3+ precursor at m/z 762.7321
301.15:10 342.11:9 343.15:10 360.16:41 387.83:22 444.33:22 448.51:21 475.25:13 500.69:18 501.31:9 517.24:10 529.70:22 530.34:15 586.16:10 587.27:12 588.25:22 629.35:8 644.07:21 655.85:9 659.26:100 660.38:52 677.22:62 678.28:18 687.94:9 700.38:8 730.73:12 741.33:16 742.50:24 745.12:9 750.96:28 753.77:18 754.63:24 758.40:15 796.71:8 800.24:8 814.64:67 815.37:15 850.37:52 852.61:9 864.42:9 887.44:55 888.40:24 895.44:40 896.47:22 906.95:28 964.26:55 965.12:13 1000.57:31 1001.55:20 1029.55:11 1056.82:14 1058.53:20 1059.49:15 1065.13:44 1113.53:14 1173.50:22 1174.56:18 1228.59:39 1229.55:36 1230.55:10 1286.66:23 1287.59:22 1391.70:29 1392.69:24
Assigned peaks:
343.15: y3-NH3
360.16: y3
475.25: y4
517.24: b3
529.70: y9^2
587.27: y10^2
588.25: y5
644.07: y11^2
659.26: y6
660.38: y6+i
677.22: b4
678.28: b4+i
700.38: y12^2
741.33: y7-NH3
758.40: y7
814.64: b12^2
850.37: b13^2
887.44: b6
888.40: b6+i
895.44: y8
896.47: y8+i
906.95: b14^2
964.26: b15^2
1000.57: b7
1001.55: b7+i
1056.82: b17^2
1058.53: y9
1059.49: y9+i
1113.53: b8
1173.50: y10
1174.56: y10+i
1228.59: b9
1229.55: b9+i
1286.66: y11
1287.59: y11+i
1391.70: b10
1392.69: b10+i
Proposed peptides: {"(+229.16)-SEAC(+57.02)PLILDYHVALDNAR": 0.99}
PTMs: a TMT 6/10/11-plex tag on the N-terminus and carbamidomethylation on C4 | Mass error: +3.0 ppm | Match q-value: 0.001 | Precursor neutral mass: 2285.174 Da | Order taken from the database: S1-A3, P5-L6, N16-A17

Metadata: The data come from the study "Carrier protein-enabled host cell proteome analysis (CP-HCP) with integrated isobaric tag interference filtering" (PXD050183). Sample organism: Escherichia coli. Sample conditions: strain: DH5-alpha; material: cell lysate digest; medium: LB broth. The protein sample was treated with trypsin for digestion. The peptide ions were fragmented by CID; the mass spectrometer was Orbitrap Fusion. Fragment masses are of low resolution, good to about 0.5 m/z.